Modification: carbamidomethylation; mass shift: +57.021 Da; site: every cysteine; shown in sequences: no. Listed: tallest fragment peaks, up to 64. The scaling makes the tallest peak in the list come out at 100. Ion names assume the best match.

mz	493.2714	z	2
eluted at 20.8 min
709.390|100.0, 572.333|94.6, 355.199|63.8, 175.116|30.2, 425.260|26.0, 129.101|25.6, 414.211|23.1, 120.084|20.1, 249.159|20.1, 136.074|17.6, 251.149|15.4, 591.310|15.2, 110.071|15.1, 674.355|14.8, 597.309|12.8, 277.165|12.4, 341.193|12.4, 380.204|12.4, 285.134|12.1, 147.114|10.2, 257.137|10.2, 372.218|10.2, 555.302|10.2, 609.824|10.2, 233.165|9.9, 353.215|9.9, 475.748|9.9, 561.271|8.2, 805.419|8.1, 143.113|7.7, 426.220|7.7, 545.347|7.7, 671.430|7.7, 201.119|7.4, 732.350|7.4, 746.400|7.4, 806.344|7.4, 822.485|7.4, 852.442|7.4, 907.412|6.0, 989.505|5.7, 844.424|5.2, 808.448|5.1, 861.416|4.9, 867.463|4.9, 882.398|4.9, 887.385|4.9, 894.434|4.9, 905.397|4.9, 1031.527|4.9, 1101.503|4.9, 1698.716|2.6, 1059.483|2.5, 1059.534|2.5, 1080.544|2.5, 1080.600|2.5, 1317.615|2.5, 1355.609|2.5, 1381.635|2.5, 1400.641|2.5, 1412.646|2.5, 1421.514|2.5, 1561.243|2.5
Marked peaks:
175.116,y1
425.260,y3
572.333,y4
709.390,y5
355.199,y5(2+)
822.485,y6
414.211,b3
674.355,b5
555.302,y4-NH3
249.159,a2
251.149,int(IH)
257.137,int(HF-CO)
285.134,int(HF)
110.071,imm(H)
120.084,imm(F)
136.074,imm(Y)
Best hit: YIHFLHR
Assignment confidence: very high, 99%
Modified residues: none | Molecular formula: C48H68N14O9 | Monoisotopic mass: 984.5294 Da | Precursor error: -1.1 ppm | Explained intensity: 60% | Bond coverage: 6 of 6 | Neutral mass: 984.528 Da | Stretches of unproven order: none

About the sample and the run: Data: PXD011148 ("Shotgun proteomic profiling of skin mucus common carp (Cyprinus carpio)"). The biological material was derived from Cyprinus carpio. Experimental condition: material: skin mucus; treatment: Ichthyophthirius multifiliis exposure by cohabitation; time: 9 days post-exposure; group: exposed 9 days. The sample was digested using trypsin. Note that the instrument was TripleTOF 5600.